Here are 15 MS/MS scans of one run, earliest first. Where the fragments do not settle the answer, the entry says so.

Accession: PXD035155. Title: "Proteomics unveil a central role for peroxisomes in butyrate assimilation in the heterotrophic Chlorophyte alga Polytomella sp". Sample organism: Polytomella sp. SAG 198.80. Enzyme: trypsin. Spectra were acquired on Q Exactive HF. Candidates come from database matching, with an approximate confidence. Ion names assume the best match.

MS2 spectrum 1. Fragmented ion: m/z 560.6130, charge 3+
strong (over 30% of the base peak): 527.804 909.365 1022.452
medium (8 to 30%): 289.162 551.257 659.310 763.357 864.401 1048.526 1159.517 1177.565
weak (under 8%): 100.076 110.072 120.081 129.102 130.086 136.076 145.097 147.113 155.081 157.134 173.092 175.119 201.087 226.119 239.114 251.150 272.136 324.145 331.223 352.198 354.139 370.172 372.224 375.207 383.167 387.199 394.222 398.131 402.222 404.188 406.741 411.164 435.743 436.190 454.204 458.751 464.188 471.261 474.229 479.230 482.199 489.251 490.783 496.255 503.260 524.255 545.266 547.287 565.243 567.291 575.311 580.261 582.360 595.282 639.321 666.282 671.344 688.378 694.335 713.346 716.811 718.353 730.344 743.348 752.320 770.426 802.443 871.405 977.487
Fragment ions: 175.12 y1 +R | 387.20 y3 +PD | 474.23 y4 +S | 545.27 y5 +A | 659.31 y6 +N | 730.34 y7 +A | 372.22 b4 | 582.36 b6 +PL | 802.44 b8 +YG | 272.14 y2-H2O | 370.17 y3-NH3 | 136.08 imm(Y)
Proposed peptides:
- KGSVPLYGM[+15.9949]ANASPDR selected as M+1 (prob. 90%)
Formula: C71H115N21O24S

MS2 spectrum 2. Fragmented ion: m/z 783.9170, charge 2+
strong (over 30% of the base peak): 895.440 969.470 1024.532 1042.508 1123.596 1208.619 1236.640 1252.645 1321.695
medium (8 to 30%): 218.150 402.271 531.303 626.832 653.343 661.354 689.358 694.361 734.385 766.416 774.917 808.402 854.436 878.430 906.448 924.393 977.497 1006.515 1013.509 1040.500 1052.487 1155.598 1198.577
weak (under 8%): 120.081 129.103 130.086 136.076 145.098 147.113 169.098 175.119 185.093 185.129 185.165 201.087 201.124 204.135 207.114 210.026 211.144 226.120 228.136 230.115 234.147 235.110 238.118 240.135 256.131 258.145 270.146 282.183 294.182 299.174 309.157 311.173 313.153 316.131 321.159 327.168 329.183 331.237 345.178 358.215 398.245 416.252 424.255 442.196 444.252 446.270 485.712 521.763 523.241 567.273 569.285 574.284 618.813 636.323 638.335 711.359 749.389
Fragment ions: 175.12 y1 +R | 531.30 y5 | 694.36 y6 +Y | 808.40 y7 +N | 895.44 y8 +S | 1042.51 y9 +F | 521.76 y9²⁺ | 1155.60 y10 +L | 1252.65 y11 +P | 626.83 y11²⁺ | 185.13 b2 +IA | 569.29 y10-H2O²⁺ | 854.44 b8-H2O | 358.22 internal PLF | 120.08 imm(F) | 136.08 imm(Y)
Proposed peptides:
- IAEPLFSNYGGNKR selected as M+1 (prob. 90%)
Formula: C70H108N20O21

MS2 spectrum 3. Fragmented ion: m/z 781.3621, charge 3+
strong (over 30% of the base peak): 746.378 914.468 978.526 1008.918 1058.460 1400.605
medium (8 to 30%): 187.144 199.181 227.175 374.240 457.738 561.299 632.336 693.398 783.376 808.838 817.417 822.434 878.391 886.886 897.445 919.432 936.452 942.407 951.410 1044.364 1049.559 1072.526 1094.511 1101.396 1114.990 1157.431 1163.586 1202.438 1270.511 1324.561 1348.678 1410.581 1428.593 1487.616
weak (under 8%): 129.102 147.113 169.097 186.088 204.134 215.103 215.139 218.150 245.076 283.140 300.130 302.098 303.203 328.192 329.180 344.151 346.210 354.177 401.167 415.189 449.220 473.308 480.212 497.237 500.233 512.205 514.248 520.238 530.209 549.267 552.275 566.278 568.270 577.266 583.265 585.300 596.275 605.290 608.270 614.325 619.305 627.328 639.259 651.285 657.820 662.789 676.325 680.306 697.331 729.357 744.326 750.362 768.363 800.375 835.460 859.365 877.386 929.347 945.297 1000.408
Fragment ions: 147.11 y1 +K | 218.15 y2 +A | 346.21 y3 +Q | 561.30 y5 +SQ | 632.34 y6 +A | 746.38 y7 +N | 817.42 y8 +A | 914.47 y9 +P | 457.74 y9²⁺ | 1072.53 y11 +GT | 1324.56 y13 +D[+21.9819]D | 662.79 y13²⁺ | 1487.62 y14 +Y | 744.33 y14²⁺ | 808.84 y15²⁺ +E | 886.89 y17²⁺ +GV | 951.41 y18²⁺ +E | 1008.92 y19²⁺ +D | 1058.46 y20²⁺ +V | 1114.99 y21²⁺ +L | 227.18 b2 +IL | 627.33 b6 | 1428.59 b13 | 129.10 y1-H2O | 329.18 y3-NH3 | 614.33 y6-H2O | 729.36 y7-NH3 | 897.45 y9-NH3 | 449.22 y9-NH3²⁺ | 942.41 y18-H2O²⁺ | 1000.41 y19-NH3²⁺ | 1410.58 b13-H2O | 199.18 a2 | 169.10 internal PA | 186.09 internal AN | 215.10 internal VD | 245.08 internal DE | 283.14 internal PAN | 302.10 internal DEG | 354.18 internal PANA | 401.17 internal VDEG
Proposed peptides:
- ILVDEGVEYDDGTPANASQQAK with a sodium ion in place of a proton (+21.982 Da) (unlocalised) (prob. 90%)

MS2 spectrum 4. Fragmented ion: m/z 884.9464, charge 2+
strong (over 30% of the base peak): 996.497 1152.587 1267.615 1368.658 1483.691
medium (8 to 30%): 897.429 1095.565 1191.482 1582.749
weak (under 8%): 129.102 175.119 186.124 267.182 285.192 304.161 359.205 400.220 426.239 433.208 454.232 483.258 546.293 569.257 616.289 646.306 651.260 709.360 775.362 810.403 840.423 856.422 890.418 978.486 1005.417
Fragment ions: 175.12 y1 +R | 304.16 y2 +E | 433.21 y3 +E | 546.29 y4 +L | 709.36 y5 +Y | 810.40 y6 +T | 897.43 y7 +S | 996.50 y8 +V | 1095.57 y9 +V | 1152.59 y10 +G | 1267.62 y11 +N[+0.9840] | 1368.66 y12 +T | 1483.69 y13 +D | 1582.75 y14 +V | 186.12 b2 +GK | 285.19 b3 +V | 400.22 b4 +D | 616.29 b6 +TN[+0.9840] | 978.49 y8-H2O | 267.18 b3-H2O | 483.26 b5-H2O
Proposed peptides:
- GKVDTN[+0.9840]GVVSTYLEER selected as M+1 (prob. 90%)
Formula: C75H122N20O29

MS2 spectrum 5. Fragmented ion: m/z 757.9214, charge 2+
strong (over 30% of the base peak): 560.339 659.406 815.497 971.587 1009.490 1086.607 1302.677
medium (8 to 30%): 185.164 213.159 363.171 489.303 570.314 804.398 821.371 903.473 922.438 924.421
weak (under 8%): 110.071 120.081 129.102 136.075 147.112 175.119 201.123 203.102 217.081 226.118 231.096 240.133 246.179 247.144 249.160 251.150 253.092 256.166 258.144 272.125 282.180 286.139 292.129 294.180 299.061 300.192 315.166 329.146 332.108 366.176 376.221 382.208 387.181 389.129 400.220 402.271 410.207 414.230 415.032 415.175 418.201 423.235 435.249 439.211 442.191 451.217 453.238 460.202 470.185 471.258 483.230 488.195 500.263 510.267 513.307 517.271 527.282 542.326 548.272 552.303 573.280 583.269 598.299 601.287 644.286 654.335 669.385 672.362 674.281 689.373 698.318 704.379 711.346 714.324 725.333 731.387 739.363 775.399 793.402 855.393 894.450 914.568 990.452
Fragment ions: 147.11 y1 +K | 246.18 y2 +V | 402.27 y4 +GV | 489.30 y5 +S | 560.34 y6 +A | 659.41 y7 +V | 815.50 y9 +GV | 914.57 y10 +V | 971.59 y11 +G | 1086.61 y12 +N[+0.9840] | 1302.68 y14 +SE | 213.16 b2 +LV | 300.19 b3 +S | 601.29 b6 +EN[+0.9840]G | 129.10 y1-H2O | 542.33 y6-H2O | 282.18 b3-H2O | 583.27 b6-H2O | 739.36 b8-H2O | 185.16 a2 | 217.08 internal SE | 240.13 internal VAS-H2O | 256.17 internal VGV | 258.14 internal VAS | 272.13 internal N[+0.9840]GV | 315.17 internal VASG | 329.15 internal N[+0.9840]GVG | 332.11 internal SEN[+0.9840] | 389.13 internal SEN[+0.9840]G
Proposed peptides:
- LVSEN[+0.9840]GVGVVASGVVK (prob. 99%)
Formula: C66H115N17O23

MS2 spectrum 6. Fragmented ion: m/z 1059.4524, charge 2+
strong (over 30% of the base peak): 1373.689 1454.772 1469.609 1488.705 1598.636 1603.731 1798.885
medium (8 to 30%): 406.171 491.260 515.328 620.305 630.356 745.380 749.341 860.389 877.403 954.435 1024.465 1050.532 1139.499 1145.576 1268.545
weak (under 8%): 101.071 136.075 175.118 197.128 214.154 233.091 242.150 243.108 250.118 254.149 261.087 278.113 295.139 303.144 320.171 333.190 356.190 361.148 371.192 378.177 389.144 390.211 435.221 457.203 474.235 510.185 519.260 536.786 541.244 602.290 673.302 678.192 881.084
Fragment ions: 333.19 y2 +WK | 390.21 y3 +G | 491.26 y4 +T | 620.31 y5 +E | 749.34 y6 +E | 877.40 y7 +Q | 1024.47 y8 +F | 1139.50 y9 +D | 1268.55 y10 +E | 1469.61 y12 +SN | 1598.64 y13 +E | 278.11 b2 +YN | 406.17 b3 +Q | 519.26 b4 +L | 474.24 y4-NH3 | 602.29 y5-H2O | 860.39 y7-NH3 | 261.09 b2-NH3 | 389.14 b3-NH3 | 250.12 a2 | 378.18 a3 | 356.19 internal NQL | 371.19 internal QLE | 101.07 imm(Q) | 136.08 imm(Y)
Proposed peptides:
- YNQLESNEDFQEETGWK selected as M+1 (prob. 99%)
Formula: C92H129N23O35

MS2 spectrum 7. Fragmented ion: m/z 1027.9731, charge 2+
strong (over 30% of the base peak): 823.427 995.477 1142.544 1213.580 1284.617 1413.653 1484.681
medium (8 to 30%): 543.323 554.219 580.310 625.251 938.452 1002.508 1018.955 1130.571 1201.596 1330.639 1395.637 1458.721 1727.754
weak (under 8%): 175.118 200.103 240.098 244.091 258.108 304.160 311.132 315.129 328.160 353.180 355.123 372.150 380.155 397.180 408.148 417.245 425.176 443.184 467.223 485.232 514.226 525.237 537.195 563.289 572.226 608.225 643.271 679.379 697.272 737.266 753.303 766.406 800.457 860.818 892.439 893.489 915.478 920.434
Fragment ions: 175.12 y1 +R | 304.16 y2 +E | 417.25 y3 +I | 580.31 y4 +Y | 679.38 y5 +V | 766.41 y6 +S | 823.43 y7 +G | 938.45 y8 +N[+0.9840] | 995.48 y9 +G | 1142.54 y10 +F | 1213.58 y11 +A | 1284.62 y12 +A | 1413.65 y13 +E | 1484.68 y14 +A | 200.10 b2 +QA | 328.16 b3 +Q | 920.43 y8-H2O | 1395.64 y13-H2O | 311.13 b3-NH3 | 425.18 b4-NH3 | 554.22 b5-NH3 | 625.25 b6-NH3 | 753.30 b7-H2O | 1018.96 precursor-H2O²⁺ | 244.09 internal NE | 315.13 internal NEA | 372.15 internal QNE | 443.18 internal AQNE
Proposed peptides:
- QAQNEAEAAFGN[+0.9840]GSVYIER (prob. 99%)
Formula: C87H131N25O33

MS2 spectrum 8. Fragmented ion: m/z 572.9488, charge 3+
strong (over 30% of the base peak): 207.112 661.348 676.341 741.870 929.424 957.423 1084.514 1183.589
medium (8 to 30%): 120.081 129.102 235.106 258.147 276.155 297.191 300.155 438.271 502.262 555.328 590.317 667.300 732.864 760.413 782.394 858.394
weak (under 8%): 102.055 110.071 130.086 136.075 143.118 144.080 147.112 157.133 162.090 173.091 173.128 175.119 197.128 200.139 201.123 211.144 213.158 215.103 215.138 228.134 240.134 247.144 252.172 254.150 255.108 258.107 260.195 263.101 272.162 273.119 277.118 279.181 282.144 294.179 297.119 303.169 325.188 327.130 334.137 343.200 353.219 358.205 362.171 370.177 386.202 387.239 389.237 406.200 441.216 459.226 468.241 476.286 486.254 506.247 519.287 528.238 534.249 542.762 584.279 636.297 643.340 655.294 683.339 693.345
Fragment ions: nothing assigned
Proposed peptides: no confident match

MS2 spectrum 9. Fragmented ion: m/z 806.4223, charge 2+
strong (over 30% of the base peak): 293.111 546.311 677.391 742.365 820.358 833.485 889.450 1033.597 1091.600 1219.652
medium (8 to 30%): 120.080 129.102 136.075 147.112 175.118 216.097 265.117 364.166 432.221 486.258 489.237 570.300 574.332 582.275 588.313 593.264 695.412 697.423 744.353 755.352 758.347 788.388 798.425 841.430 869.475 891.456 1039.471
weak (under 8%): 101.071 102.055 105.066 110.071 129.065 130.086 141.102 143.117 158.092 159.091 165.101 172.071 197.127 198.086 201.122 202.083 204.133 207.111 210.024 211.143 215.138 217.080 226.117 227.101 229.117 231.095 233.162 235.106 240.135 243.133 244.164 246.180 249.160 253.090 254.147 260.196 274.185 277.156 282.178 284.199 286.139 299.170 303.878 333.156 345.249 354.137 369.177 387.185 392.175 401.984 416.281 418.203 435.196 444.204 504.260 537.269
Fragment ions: 147.11 y1 +K | 246.18 y2 +V | 345.25 y3 +V | 416.28 y4 +A | 677.39 y7 +GGF | 833.49 y9 +GV | 1033.60 y11 +TV | 1219.65 y13 +GE | 293.11 b2 +YE | 392.18 b3 +V | 129.10 y1-H2O | 130.09 y1-NH3 | 265.12 a2 | 286.14 internal EVG | 333.16 internal GGFA | 387.19 internal VGET | 102.06 imm(E) | 120.08 imm(F) | 136.08 imm(Y)
Proposed peptides:
- YEVGETVGVGGFAVVK selected as M+1 (prob. 99%)
Formula: C74H115N17O23

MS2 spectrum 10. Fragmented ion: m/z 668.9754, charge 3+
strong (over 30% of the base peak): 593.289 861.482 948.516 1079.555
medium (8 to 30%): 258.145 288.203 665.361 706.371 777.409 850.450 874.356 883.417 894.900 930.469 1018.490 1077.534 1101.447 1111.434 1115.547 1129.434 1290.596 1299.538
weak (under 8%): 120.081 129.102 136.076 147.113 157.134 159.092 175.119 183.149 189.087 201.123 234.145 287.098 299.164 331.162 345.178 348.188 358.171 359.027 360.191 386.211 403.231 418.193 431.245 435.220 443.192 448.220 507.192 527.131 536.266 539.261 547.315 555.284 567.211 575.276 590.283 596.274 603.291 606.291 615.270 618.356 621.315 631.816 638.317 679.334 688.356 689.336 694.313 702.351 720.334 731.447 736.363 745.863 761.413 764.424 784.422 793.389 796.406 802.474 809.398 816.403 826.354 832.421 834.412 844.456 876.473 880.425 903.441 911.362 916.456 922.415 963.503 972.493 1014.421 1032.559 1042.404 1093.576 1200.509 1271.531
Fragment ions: nothing assigned
Proposed peptides: unassigned

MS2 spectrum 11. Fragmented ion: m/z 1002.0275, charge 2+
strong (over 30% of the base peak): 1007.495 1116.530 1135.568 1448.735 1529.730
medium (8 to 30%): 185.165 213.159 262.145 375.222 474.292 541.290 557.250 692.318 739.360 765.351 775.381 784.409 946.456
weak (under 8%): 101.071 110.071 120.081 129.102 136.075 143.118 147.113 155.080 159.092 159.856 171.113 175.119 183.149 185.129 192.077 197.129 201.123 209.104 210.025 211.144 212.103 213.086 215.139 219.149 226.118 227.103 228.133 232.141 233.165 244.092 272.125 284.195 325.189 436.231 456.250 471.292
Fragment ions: 147.11 y1 +K | 375.22 y3 +LD | 474.29 y4 +V | 1135.57 y9 | 1448.74 y12 +DVV | 213.16 b2 +IV | 284.20 b3 +A | 456.25 b5 +DG | 1529.73 b14 | 129.10 y1-H2O | 185.17 a2 | 143.12 internal VA-CO | 171.11 internal VA | 197.13 internal VP | 228.13 internal QV | 244.09 internal ADG | 272.13 internal DGV | 101.07 imm(Q) | 159.09 imm(W)
Proposed peptides:
- IVADGVDVVPEVWQVLDK and a sodium ion in place of a proton (+21.982 Da), position not fixed by the fragments (prob. 40%)
- none of these (prob. 60%)

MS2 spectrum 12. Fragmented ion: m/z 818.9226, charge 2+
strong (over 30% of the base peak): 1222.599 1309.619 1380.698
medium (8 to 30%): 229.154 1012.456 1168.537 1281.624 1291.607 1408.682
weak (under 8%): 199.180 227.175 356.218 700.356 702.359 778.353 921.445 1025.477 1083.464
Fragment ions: 229.15 y2 +PL | 778.35 y7 | 1012.46 y9 +SF | 1168.54 y11 +GV | 1281.62 y12 +L | 227.18 b2 +LL | 356.22 b3 +E | 1222.60 b11 | 1309.62 b12 +S | 1408.68 b13 +V | 1291.61 b12-H2O | 199.18 a2 | 1380.70 a13
Proposed peptides:
- LLELGVSFPEDSVPL, carrying a sodium ion in place of a proton (+21.982 Da) at an undetermined site (prob. 90%)

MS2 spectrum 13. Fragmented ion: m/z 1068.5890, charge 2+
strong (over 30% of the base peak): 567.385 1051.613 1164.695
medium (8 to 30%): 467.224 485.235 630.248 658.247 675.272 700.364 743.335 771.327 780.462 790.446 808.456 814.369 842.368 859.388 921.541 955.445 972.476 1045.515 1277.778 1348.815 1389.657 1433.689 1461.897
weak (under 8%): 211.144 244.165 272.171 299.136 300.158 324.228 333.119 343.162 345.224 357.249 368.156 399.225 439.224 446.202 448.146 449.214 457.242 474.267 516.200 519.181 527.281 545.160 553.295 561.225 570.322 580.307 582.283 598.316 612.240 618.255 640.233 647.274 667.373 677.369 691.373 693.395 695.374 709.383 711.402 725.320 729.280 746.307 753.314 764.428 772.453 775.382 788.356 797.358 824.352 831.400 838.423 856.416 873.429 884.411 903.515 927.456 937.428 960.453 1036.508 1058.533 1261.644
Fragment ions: 244.17 y2 +PK | 357.25 y3 +L | 567.39 y5 +PL | 1051.61 y11 | 1164.70 y12 +I | 1277.78 y13 +I | 1348.82 y14 +A | 1461.90 y15 +L | 333.12 b3 +GGW[+31.9898] | 448.15 b4 +D | 675.27 b6 +NL | 788.36 b7 +L | 859.39 b8 +A | 972.48 b9 +I | 545.16 b5-NH3 | 658.25 b6-NH3 | 771.33 b7-NH3 | 842.37 b8-NH3 | 955.45 b9-NH3 | 647.27 a6 | 831.40 a8 | 211.14 internal IP | 299.14 internal PGGS | 324.23 internal IIP | 343.16 internal DNL | 485.24 internal PGGSSV | 561.23 internal W[+31.9898]DNL
Proposed peptides:
- GGW[+31.9898]DNLLAIIPGGSSVPLLPK (prob. 85%)
- none of these (prob. 15%)
Formula: C98H158N24O29

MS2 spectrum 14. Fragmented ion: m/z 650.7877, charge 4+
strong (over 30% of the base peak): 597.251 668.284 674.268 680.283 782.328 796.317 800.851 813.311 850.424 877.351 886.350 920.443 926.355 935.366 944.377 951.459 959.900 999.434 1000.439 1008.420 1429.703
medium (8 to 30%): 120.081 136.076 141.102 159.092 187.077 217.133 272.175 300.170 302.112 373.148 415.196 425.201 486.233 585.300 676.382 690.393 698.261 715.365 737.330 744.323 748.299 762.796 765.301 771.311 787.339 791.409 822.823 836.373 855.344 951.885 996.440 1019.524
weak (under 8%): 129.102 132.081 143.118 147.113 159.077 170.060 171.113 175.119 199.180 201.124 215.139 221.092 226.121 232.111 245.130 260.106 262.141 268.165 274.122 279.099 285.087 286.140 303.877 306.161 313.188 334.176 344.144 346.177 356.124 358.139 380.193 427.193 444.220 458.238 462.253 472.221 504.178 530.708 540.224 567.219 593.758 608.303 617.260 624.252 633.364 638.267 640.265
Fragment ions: 147.11 y1 +K | 262.14 y2 +D | 425.20 y3 +Y | 540.22 y4 +D | 597.25 y5 +G | 668.28 y6 +A | 782.33 y7 +N | 1000.44 y9 +AF | 771.31 y13²⁺ | 886.35 y15²⁺ +TE | 959.90 y16²⁺ +F | 1008.42 y17²⁺ +P | 300.17 b2 +LW | 415.20 b3 +D | 486.23 b4 +A | 585.30 b5 +V | 129.10 y1-H2O | 765.30 y7-NH3 | 762.80 y13-NH3²⁺ | 877.35 y15-H2O²⁺ | 272.18 a2 | 458.24 a4 | 268.17 internal AVP | 286.14 internal DAV | 313.19 internal LQA | 346.18 internal PFT | 373.15 internal WDA | 472.22 internal WDAV | 120.08 imm(F) | 136.08 imm(Y) | 159.09 imm(W)
Proposed peptides:
- LWDAVPFTEFDLQAFNAGDYDK plus a calcium ion in place of two protons (+37.947 Da), site not determined (prob. 90%)

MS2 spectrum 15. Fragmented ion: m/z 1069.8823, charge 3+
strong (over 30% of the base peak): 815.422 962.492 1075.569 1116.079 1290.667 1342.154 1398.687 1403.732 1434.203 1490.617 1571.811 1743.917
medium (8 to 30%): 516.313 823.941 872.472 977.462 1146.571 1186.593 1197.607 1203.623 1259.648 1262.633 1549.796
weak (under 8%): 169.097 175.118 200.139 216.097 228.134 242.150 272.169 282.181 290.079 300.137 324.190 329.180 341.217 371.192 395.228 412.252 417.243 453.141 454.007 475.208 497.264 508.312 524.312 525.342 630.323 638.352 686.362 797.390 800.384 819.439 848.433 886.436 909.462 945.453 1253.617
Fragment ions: 175.12 y1 +R | 417.24 y3 +IE | 516.31 y4 +V | 815.42 y7 +PSD | 962.49 y8 +F | 1075.57 y9 +I | 1203.62 y10 +Q | 1290.67 y11 +S | 1403.73 y12 +I | 1571.81 y14 +PA | 1116.08 y20²⁺ | 1197.61 y21²⁺ +Y | 1342.15 y23²⁺ +C[+57.0215]E | 1398.69 y24²⁺ +L | 1434.20 y25²⁺ +A | 228.13 b2 +QV | 341.22 b3 +L | 412.25 b4 +A | 525.34 b5 +L | 977.46 b8 +C[+57.0215]EY | 945.45 y8-NH3 | 1186.59 y10-NH3 | 1253.62 y22-NH3²⁺ | 324.19 b3-NH3 | 395.23 b4-NH3 | 508.31 b5-NH3 | 797.39 b7-NH3 | 200.14 a2 | 169.10 internal PA | 216.10 internal SQ | 242.15 internal QI | 282.18 internal PAL | 290.08 internal C[+57.0215]E | 329.18 internal ISQ | 453.14 internal C[+57.0215]EY
Proposed peptides:
- QVLALC[+57.0215]EYPALLENPAISQIFPSDVIER and a sodium ion in place of a proton (+21.982 Da), position not fixed by the fragments (prob. 90%)